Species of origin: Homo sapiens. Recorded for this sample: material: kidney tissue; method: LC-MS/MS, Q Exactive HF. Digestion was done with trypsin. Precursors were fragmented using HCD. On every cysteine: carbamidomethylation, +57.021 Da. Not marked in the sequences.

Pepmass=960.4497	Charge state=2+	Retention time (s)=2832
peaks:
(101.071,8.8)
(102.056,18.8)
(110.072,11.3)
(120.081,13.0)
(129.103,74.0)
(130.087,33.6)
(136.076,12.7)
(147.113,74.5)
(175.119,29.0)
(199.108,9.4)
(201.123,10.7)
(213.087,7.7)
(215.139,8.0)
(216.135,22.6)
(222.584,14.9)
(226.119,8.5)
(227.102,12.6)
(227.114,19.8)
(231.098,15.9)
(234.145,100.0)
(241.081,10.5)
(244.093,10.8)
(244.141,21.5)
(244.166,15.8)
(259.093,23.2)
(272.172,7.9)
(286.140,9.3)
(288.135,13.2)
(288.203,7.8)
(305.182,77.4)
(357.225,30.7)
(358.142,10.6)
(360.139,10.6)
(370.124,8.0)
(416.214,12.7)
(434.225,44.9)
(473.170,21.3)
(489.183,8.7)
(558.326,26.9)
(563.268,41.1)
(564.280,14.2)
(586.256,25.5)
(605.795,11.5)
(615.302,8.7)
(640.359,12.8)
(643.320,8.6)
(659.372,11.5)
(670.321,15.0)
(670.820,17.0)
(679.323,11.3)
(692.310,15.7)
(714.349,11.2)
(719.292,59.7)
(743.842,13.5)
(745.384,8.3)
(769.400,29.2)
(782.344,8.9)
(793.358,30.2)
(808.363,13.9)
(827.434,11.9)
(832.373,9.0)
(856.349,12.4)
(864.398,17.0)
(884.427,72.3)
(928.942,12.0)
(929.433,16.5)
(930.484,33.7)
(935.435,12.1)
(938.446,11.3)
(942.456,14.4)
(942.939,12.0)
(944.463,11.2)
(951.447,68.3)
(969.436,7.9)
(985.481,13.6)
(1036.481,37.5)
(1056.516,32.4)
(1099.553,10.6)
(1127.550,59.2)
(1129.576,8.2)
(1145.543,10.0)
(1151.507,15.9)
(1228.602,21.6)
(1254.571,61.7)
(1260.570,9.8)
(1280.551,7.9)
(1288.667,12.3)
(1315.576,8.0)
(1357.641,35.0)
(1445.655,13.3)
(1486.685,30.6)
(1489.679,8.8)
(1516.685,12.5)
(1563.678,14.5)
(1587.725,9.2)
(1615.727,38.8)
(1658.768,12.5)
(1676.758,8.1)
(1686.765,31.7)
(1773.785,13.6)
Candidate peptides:
  SRLPWEDTAATEEEASK | high, 99%
Modifications: none
Elemental formula: C81H126N22O32
Mass error: -3.1 ppm
Explained intensity: 67%
Bonds covered: 14 of 16
Taxon: Homo sapiens
Neutral mass: 1918.885 Da
Residues whose order the peaks leave open: S1-R2, P4-W5
Fragment assignments: immonium E at 102.056, y1-H2O at 129.103, y1-NH3 at 130.087, y1 at 147.113, int(TE-H2O) at 213.087, y2-H2O at 216.135, b2-NH3 at 227.114, int(TE) at 231.098, y2 at 234.145, int(EE-H2O) at 241.081, b2 at 244.141, int(EE) at 259.093, y3 at 305.182, b3 at 357.225, int(TEE) at 360.139, y4-H2O at 416.214, y4 at 434.225, int(TEEE) at 489.183, y5 at 563.268, b10 2+ at 564.280, b11-H2O 2+ at 605.795, b5 at 640.359, b12-H2O 2+ at 670.321, b12-H2O 2+ isotope at 670.820, b12 2+ at 679.323, y6 at 692.310, b13 2+ at 743.842, b6 at 769.400, y14 2+ at 782.344, y7 at 793.358, b14 2+ at 808.363, y8 at 864.398, b7 at 884.427, y9 at 935.435, parent-H2O 2+ at 951.447, b8 at 985.481, y10 at 1036.481, b9 at 1056.516, a10 at 1099.553, b10 at 1127.550, y11 at 1151.507, b11 at 1228.602, y12 at 1280.551, b12 at 1357.641, b13 at 1486.685, y14 at 1563.678, a14 at 1587.725, b14 at 1615.727, y15-H2O at 1658.768, y15 at 1676.758, b15 at 1686.765, b16 at 1773.785